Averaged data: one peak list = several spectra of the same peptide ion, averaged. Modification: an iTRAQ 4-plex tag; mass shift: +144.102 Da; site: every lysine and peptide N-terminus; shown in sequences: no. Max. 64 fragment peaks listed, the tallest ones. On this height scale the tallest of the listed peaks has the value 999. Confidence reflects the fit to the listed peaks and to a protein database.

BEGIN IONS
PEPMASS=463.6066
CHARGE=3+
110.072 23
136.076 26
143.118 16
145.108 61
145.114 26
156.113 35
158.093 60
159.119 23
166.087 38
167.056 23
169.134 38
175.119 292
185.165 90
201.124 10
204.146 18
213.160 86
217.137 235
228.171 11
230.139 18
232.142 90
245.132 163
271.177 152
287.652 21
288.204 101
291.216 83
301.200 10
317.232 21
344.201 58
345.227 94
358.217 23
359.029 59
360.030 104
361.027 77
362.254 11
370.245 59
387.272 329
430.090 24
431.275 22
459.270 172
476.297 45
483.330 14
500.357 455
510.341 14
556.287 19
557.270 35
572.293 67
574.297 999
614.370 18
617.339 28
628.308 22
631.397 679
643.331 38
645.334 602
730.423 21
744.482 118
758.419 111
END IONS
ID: SINDAIMIVLR
Probability correct: 0.99
Other possibilities: n/a
Chemical formula: C58[13C]3H109N16[15N]O17S
Calculated monoisotopic mass: 1387.7979 Da
Protein's organism: Plasmodium falciparum
Stretches of unproven order: none
Identified fragments: y1 (175.119) | y2 (288.204) | y3 (387.272) | y4 (500.357) | y5 (631.397) | y6 (744.482) | b1 (232.142) | b2 (345.227) | b3 (459.270) | b4 (574.297) | b5 (645.334) | b6 (758.419) | y1-NH3 (158.093) | y2-NH3 (271.177) | y3-NH3 (370.245) | y4-NH3 (483.330) | y5-NH3 (614.370) | b4-H2O (556.287) | b4-NH3 (557.270) | b5-NH3 (628.308) | a1 (204.146) | a2 (317.232) | a3 (431.275) | a5 (617.339) | a6 (730.423) | internal IV-CO (185.165) | internal IV (213.160) | internal IM-CO (217.137) | internal IM (245.132) | internal MIV (344.201) | internal IMI (358.217) | whole tag (145.108)

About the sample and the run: Taxonomy: Plasmodium falciparum. Fragmentation: HCD.